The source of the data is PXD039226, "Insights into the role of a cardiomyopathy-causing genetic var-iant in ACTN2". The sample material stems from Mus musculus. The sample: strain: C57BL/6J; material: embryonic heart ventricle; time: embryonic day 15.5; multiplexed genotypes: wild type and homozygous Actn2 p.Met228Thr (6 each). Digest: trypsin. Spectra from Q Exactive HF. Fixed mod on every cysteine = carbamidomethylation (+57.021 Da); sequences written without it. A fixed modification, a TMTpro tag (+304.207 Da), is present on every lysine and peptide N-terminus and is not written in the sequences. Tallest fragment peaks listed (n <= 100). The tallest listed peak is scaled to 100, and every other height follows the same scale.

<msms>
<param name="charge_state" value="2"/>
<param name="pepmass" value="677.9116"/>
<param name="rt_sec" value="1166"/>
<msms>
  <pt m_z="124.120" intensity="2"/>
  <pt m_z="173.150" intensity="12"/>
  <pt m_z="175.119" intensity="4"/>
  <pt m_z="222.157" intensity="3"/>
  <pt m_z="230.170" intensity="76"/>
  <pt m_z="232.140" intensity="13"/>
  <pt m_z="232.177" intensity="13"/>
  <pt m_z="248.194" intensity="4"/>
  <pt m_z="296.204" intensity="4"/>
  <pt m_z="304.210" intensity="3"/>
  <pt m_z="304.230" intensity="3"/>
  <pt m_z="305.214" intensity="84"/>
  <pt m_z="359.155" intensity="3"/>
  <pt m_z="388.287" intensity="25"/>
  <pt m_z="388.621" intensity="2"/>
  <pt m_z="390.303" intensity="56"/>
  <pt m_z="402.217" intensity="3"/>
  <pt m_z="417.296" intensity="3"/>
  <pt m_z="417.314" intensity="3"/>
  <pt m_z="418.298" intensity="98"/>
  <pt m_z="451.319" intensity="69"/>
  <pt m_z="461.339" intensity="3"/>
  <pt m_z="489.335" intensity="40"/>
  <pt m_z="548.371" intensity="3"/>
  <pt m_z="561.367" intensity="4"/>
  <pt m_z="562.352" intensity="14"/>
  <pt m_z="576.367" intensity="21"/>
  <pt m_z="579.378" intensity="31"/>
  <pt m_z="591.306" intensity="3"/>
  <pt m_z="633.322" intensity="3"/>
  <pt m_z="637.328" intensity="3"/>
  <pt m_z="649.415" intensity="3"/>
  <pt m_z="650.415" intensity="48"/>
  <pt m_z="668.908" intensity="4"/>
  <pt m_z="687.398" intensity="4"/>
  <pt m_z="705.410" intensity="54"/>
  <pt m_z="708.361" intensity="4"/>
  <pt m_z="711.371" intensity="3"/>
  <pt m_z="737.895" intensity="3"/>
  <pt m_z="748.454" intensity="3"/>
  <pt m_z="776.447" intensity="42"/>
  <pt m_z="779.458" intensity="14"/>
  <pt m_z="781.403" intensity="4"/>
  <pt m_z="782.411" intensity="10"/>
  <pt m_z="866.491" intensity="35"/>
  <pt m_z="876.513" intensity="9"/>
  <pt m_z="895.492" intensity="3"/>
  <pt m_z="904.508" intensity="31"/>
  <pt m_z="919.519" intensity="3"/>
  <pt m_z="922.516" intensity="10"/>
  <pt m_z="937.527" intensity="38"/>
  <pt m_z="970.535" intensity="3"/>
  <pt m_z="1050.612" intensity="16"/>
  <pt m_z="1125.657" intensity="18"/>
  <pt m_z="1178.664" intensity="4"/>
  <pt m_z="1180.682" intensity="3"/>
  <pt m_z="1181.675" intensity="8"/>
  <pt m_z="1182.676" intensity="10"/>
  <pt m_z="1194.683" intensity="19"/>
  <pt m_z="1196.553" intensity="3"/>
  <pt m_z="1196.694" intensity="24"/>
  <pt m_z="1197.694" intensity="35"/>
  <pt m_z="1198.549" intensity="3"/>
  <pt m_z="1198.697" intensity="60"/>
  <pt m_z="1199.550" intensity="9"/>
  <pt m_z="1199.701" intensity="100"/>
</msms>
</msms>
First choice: IASEAQK (secure)
Molecular formula: C47[13C]14H105N11[15N]4O18; Bonds covered: 6 of 6; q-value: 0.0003; Stretches of unproven order: none
Peak identities: whole tag (305.214) | int ASEA (359.155) | a1 (390.303) | b1 (418.298) | y1 (451.319) | a2 (461.339) | b2 (489.335) | a3 (548.371) | y2-H2O (561.367) | y2-NH3 (562.352) | b3 (576.367) | y2 (579.378) | y3 (650.415) | p-H2O++ (668.908) | b4-H2O (687.398) | b4 (705.410) | a5 (748.454) | b5 (776.447) | y4 (779.458) | y5 (866.491) | a6 (876.513) | b6 (904.508) | y6-H2O (919.519) | y6 (937.527)